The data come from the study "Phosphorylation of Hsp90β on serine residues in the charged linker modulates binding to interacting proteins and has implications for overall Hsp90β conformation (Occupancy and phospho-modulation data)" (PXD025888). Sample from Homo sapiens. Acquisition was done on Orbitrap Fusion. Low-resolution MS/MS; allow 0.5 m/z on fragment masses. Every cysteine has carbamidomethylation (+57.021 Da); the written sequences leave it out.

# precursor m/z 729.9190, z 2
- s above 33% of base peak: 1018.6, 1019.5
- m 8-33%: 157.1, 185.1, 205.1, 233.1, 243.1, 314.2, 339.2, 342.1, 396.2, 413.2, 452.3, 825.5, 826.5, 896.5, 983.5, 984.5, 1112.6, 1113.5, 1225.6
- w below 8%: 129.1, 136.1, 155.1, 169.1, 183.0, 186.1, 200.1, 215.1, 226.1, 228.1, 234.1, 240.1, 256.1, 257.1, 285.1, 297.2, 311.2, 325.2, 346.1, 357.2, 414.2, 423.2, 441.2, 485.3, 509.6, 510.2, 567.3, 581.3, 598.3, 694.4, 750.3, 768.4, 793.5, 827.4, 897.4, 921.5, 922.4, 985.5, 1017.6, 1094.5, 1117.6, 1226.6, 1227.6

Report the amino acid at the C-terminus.
It is arginine (R).

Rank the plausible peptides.
1. GVGGAVPGAVLEPVAR(+10), 99%

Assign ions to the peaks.
a2 129.1
b2 157.1
y1 185.1
a4 243.1
y2 256.1
a5 314.2
b5 342.1
a6 413.2
b6-H2O 423.2
b6 441.2
y4 452.3
a7 510.2
a8 567.3
y5 581.3
y6 694.4
y7 793.5
y9 921.5
y9 isotope 922.4
y10 1018.6
y10 isotope 1019.5
y11 1117.6

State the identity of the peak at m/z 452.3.
At m/z 452.3: y4, corresponding to the last 4 residues (PVAR), charge 1+.